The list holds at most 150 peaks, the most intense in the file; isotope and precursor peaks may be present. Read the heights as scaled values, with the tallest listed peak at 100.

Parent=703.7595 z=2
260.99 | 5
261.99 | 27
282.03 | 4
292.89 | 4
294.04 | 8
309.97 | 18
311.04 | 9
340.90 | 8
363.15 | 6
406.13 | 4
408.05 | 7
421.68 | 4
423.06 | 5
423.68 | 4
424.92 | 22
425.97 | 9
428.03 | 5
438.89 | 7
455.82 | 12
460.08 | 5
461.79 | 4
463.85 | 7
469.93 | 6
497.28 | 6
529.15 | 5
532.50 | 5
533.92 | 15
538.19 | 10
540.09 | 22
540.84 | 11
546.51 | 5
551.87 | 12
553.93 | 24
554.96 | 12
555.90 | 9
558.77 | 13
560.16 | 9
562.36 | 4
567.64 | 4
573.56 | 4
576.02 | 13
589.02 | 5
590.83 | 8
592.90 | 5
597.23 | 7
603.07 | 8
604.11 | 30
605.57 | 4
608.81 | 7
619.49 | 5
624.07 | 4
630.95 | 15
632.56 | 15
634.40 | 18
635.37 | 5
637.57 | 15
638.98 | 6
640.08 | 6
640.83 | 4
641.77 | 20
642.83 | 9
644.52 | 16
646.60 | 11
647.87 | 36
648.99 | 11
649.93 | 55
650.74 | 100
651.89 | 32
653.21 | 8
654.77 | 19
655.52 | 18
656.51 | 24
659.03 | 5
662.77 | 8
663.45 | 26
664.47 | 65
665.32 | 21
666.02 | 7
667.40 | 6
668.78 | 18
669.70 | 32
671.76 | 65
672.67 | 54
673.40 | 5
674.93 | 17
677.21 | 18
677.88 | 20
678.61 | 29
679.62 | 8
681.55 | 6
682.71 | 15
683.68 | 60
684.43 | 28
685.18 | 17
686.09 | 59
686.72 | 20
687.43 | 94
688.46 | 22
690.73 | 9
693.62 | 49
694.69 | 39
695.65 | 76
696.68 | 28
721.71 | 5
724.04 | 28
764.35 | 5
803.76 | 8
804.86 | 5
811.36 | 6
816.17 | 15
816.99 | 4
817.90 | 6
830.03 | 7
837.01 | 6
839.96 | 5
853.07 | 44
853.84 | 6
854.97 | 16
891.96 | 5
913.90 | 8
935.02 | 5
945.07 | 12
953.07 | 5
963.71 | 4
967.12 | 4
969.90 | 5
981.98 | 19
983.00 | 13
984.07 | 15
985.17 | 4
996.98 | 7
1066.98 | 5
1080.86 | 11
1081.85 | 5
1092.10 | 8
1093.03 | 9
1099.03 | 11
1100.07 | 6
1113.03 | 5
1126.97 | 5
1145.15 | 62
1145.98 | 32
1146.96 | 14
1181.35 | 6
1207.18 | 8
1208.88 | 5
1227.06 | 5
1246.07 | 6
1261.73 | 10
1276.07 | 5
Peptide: NM[+15.9949]YEEGDEEM[+15.9949]K, probability 0.99
Formula: C55H83N13O26S2
Calculated mass: 1405.5014 Da
Bonds covered: 8 of 10
What each peak is: {"294.04": "y2", "423.06": "y3", "551.87": "y4", "724.04": "y6", "853.07": "y7", "981.98": "y8", "1145.15": "y9", "646.60": "y10^2+", "261.99": "b2", "424.92": "b3", "553.93": "b4", "854.97": "b7", "984.07": "b8", "1113.03": "b9", "408.05": "b3-NH3", "666.02": "b5-NH3", "837.01": "b7-H2O", "967.12": "b8-NH3", "554.96": "b4 M+1", "983.00": "y8 M+1", "985.17": "b8 M+1", "1145.98": "y9 M+1"}

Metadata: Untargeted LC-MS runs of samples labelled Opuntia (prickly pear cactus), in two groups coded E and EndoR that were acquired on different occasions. Proteins were proteolysed with trypsin. The experiment used CID for fragmentation. Expect fragment mass errors of up to 0.5 m/z.